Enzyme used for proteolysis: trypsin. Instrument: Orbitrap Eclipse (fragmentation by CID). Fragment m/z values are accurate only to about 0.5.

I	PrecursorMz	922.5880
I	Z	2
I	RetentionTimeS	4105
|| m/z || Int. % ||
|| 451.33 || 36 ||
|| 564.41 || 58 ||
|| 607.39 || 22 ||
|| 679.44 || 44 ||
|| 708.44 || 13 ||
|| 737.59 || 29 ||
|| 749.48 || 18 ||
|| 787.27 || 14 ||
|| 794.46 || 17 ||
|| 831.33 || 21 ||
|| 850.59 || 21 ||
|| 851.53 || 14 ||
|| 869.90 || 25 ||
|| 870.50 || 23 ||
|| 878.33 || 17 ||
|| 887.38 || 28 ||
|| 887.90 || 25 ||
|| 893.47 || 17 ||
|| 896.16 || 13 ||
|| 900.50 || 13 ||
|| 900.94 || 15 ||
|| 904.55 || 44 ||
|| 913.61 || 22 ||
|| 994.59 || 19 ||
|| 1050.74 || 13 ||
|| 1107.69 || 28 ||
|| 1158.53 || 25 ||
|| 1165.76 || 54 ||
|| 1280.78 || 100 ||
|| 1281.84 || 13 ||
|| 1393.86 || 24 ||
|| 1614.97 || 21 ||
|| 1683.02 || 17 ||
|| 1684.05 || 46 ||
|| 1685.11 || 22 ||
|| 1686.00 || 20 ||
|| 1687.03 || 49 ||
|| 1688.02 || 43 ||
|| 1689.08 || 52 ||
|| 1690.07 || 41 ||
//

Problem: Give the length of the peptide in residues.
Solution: Length: 8 residues.

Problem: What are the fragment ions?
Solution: 451.33 [y1 +K[TMTpro]], 564.41 [y2 +L], 679.44 [y3 +D], 794.46 [y4 +D], 893.47 [y5 +V], 994.59 [y6 +T], 1107.69 [y7 +L], 737.59 [b1 +[TMTpro]-K[TMTpro]], 850.59 [b2 +L], 1050.74 [b4 +TV], 1165.76 [b5 +D], 1280.78 [b6 +D], 1393.86 [b7 +L], 913.61 [precursor-H2O++], 851.53 [b2 isotope], 1281.84 [b6 isotope]

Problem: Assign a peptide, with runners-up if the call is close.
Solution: [TMTpro]-K[TMTpro]LTVDDLK[TMTpro] (99%)

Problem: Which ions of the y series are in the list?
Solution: y1, y2, y3, y4, y5, y6 and y7.